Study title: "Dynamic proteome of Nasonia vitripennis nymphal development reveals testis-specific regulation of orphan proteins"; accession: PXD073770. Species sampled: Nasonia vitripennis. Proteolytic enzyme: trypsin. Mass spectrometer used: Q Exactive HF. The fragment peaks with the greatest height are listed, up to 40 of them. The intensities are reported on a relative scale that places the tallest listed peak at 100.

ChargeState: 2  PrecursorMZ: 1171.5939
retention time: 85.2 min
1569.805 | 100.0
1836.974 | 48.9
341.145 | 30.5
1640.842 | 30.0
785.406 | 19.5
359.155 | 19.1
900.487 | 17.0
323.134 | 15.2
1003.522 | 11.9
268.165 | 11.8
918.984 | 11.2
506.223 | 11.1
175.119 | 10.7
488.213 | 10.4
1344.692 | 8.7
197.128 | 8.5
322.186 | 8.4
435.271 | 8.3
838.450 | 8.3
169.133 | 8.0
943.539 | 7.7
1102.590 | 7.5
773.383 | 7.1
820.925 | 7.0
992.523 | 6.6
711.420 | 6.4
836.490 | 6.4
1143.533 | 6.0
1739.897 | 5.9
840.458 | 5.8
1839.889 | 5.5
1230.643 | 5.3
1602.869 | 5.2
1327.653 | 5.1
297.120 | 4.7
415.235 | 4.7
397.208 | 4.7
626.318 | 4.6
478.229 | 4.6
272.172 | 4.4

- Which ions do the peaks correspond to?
  175.119 → y1
322.186 → y2
435.271 → y3
711.420 → y5
840.458 → y6
1003.522 → y7
1102.590 → y8
1230.643 → y9
1344.692 → y10
1569.805 → y12
785.406 → y12^2
1640.842 → y13
820.925 → y13^2
1739.897 → y14
1836.974 → y15
918.984 → y15^2
992.523 → y16^2
359.155 → b3
506.223 → b4
773.383 → b7
341.145 → b3-18
488.213 → b4-18
478.229 → a4
169.133 → int(PV-28)
197.128 → int(PV)
268.165 → int(PVA)
415.235 → int(FPVA)

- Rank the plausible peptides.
  ETQFPVAPQNQVYEYILFR (confidence 99%)

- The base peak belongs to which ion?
  m/z: 1569.805 | Ion: y12 | Description: the last 12 residues (PQNQVYEYILFR), charge 1+